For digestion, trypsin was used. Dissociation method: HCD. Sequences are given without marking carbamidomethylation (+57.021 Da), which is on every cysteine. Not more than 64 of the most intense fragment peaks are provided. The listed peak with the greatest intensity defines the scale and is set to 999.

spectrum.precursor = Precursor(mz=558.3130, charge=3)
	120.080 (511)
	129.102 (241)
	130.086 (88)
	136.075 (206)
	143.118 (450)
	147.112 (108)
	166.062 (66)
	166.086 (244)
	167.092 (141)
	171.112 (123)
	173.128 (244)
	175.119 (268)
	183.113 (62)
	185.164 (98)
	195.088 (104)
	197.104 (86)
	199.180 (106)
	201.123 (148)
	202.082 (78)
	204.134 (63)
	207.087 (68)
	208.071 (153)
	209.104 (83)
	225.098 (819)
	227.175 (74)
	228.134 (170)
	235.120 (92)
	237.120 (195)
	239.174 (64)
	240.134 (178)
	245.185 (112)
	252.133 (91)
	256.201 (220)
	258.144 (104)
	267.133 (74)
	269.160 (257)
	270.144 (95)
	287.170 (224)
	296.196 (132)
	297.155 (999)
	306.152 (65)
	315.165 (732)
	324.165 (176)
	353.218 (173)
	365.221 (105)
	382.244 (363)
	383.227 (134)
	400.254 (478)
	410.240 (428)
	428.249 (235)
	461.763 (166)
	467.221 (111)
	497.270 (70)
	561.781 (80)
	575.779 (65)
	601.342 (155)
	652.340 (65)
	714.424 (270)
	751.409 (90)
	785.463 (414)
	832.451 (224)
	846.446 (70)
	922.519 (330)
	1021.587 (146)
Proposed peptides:
1. SHVGTGIVHAINNVVR (99%)
Formula: C72H121N25O21
Monoisotopic mass: 1671.9169 Da
Precursor neutral mass: 1671.917 Da
Order not fixed by the main ion series: S1-H2, G4-I7, N12-V15
Fragment annotation: 225.098 b2, 315.165 internal-VGTG, 785.463 y7, 922.519 y8, 714.424 y6, 175.119 y1, 240.134 internal-VGT-H2O, 324.165 b3, 461.763 y8^2+, 601.342 y5, 1021.587 y9, 258.144 internal-VGT, 751.409 b8, 197.104 a2, 207.087 b2-H2O, 306.152 b3-H2O, 652.340 b7